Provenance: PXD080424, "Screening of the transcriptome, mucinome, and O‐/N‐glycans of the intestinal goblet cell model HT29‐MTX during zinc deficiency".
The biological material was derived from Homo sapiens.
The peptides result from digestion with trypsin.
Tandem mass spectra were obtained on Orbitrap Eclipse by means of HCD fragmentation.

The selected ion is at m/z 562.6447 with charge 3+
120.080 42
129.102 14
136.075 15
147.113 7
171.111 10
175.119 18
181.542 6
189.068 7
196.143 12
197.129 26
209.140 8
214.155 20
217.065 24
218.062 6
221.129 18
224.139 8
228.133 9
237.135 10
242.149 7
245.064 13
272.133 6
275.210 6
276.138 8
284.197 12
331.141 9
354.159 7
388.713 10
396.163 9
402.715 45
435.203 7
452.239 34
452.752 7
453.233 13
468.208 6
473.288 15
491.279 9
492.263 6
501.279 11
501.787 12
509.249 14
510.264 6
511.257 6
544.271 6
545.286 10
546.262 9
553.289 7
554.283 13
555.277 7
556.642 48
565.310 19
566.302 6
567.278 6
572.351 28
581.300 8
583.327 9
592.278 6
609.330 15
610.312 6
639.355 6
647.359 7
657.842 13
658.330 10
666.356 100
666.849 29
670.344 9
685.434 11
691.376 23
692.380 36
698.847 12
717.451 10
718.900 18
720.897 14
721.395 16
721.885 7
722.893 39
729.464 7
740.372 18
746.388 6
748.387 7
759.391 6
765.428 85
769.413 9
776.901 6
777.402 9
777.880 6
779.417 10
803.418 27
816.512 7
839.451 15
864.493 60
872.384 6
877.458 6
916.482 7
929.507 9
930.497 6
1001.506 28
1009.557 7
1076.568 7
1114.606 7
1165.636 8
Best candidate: QLLNCLHVVTLYNR
Assignment confidence: 99%
Other possibilities: -
PTMs: none
Molecular formula: C75H124N22O20S
From protein: Glycogen phosphorylase, brain form (PYGB, P11216)
Position in protein: 577-590
Protein's organism: Homo sapiens
Observed mass: 1684.912 Da
Interpreted peaks:
y(5): 666.36
y(6): 765.43
y(7): 864.49
parent-H2O 3+: 556.64
b(7)-H2O 2+: 402.72
y(12) 2+: 722.89
b(8)-H2O 2+: 452.24
a(2): 214.16
y(4): 565.31
y(1): 175.12
immonium Y: 136.08
y(10) 2+: 609.33
b(5)-H2O: 554.28
y(11)-NH3 2+: 657.84
b(9)-H2O 2+: 501.79
y(8) 2+: 501.28
internal HV: 237.14
y(13) 2+: 779.42
internal LN: 228.13
internal LNC: 331.14
internal HV-CO: 209.14
b(2)-H2O: 224.14
b(2): 242.15
y(6)-NH3: 748.39
internal CLH: 354.16
y(3)-NH3: 435.20
y(2)-NH3: 272.13